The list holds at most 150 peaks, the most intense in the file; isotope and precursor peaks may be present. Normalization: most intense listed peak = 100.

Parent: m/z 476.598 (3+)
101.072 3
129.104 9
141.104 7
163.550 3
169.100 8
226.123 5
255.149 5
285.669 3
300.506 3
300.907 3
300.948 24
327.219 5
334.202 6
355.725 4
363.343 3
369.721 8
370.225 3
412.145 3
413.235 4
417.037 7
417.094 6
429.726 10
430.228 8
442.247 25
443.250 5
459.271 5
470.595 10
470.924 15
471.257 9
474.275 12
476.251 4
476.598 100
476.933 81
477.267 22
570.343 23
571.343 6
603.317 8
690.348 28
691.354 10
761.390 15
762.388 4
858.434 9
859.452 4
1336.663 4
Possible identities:
1. RAVDKPASETTPR (0.99)
Mods: none
Formula: C59H102N20O21
Bonds covered: 7 of 12
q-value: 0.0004
Protein match: S1 domain-containing RNA-binding protein (RAK27_04210, A0AAW9JZX4)
Location: 75-87
Organism: Carnobacterium maltaromaticum
Precursor neutral mass: 1426.772 Da
Residues the ladder does not order: R1-V3, T10-R13
Peak identities: {"474.275": "y(4)+", "603.317": "y(5)+", "690.348": "y(6)+", "761.390": "y(7)+", "858.434": "y(8)+", "429.726": "y(8)++", "327.219": "b(3)+", "442.247": "b(4)+", "570.343": "b(5)+", "334.202": "b(6)++", "369.721": "b(7)++", "413.235": "b(8)++", "255.149": "y(2)-NH3+", "470.595": "prec-H2O+++", "470.924": "prec-NH3+++", "476.598": "prec+++", "141.104": "int PA-CO", "169.100": "int PA", "370.225": "b(7)++ 13C", "430.228": "y(8)++ 13C", "443.250": "b(4)+ 13C", "471.257": "prec-NH3+++ 13C", "476.933": "prec+++ 13C", "477.267": "prec+++ 13C2", "571.343": "b(5)+ 13C", "691.354": "y(6)+ 13C", "762.388": "y(7)+ 13C"}

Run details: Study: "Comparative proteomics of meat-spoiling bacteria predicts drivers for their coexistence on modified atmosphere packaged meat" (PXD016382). The sample: material: bacterial cells; medium: meat simulation medium; time: exponential growth phase. Protease used: trypsin. Instrument: Q Exactive HF-X, HCD.